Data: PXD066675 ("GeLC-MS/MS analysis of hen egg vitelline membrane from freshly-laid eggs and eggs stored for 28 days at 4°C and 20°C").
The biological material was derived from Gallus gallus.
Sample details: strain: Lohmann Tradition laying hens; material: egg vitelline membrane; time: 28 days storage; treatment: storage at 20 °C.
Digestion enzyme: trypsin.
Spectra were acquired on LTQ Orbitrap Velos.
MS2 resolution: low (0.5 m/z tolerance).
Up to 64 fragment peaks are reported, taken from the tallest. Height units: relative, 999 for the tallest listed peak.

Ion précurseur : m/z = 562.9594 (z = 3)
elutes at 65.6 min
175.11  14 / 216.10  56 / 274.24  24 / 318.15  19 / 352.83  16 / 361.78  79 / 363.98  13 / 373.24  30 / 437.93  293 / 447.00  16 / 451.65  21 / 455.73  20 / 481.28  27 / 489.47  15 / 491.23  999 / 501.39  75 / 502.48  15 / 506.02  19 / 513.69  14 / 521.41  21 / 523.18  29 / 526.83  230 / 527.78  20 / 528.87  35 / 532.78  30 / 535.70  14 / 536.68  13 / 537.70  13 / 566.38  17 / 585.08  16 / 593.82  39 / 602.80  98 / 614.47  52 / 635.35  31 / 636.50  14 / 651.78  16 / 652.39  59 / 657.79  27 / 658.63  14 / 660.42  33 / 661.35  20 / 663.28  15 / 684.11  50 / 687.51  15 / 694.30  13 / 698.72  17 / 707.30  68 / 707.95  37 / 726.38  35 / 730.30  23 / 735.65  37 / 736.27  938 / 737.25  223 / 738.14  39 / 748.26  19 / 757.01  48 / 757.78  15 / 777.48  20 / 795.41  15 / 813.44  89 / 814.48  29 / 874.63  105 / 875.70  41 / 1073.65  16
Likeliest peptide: HVTIDC(cam)SPYLQVVR, confident
Modified residues: carbamidomethylation on C6; Theoretical neutral mass: 1685.8559 Da; Mass error: +0.3 ppm; Share of listed intensity explained: 21%; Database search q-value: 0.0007
What each peak is:
mz,ion
274.24,y2
373.24,y3
437.93,y7++
481.28,y8++
501.39,y4
502.48,y4 iso1
593.82,b10++
614.47,y5
657.79,b11++
726.38,b6
757.01,b13++
777.48,y6
813.44,b7
814.48,b7 iso1
874.63,y7
875.70,y7 iso1